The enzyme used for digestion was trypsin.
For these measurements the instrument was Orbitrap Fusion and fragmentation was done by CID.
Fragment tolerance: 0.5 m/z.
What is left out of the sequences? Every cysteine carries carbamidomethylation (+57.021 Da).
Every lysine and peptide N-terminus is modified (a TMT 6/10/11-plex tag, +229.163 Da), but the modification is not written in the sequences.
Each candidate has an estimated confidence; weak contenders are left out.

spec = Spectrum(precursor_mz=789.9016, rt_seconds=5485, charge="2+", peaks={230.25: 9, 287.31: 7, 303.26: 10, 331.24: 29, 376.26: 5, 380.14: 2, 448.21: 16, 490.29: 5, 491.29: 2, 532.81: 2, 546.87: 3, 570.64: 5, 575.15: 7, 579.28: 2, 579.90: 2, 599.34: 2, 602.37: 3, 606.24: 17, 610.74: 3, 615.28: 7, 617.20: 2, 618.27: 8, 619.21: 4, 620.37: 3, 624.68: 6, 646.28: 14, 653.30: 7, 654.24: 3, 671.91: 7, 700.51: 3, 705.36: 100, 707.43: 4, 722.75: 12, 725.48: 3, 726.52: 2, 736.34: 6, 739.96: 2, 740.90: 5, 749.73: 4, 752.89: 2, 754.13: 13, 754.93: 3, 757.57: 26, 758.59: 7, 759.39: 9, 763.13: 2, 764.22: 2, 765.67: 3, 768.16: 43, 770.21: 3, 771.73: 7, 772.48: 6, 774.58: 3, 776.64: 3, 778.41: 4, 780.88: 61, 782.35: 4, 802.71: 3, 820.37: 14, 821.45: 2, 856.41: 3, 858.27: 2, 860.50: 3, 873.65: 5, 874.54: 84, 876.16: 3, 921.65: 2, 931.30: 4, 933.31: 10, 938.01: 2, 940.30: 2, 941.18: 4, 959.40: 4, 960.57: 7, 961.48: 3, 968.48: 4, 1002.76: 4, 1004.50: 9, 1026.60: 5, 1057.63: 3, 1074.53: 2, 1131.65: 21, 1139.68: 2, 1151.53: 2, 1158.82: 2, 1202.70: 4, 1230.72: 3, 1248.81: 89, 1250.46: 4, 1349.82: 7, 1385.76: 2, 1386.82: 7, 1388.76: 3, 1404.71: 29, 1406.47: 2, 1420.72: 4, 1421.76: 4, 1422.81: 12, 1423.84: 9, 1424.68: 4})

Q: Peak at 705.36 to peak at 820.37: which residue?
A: Observed difference: 115.01. Matching residue: aspartate (D). Residue mass: 115.03.

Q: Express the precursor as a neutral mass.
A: 1577.789 Da. Working: subtract the proton mass 1.00728 from the m/z, then multiply by 2.

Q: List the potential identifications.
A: TPFALDGAEASDR
Match confidence: 0.99
Other candidates: none

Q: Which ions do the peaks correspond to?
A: {"a1": 303.26, "b1": 331.24, "y4": 448.21, "b4": 646.28, "y7": 705.36, "b5": 759.39, "precursor-H2O 2+": 780.88, "y8": 820.37, "y8 M+1": 821.45, "b6-H2O": 856.41, "b6": 874.54, "y9": 933.31, "y10": 1004.50, "b9": 1131.65, "y11": 1151.53, "b10": 1202.70, "y12": 1248.81, "b12": 1404.71}

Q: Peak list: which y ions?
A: y4, y7, y8, y9, y10, y11 and y12.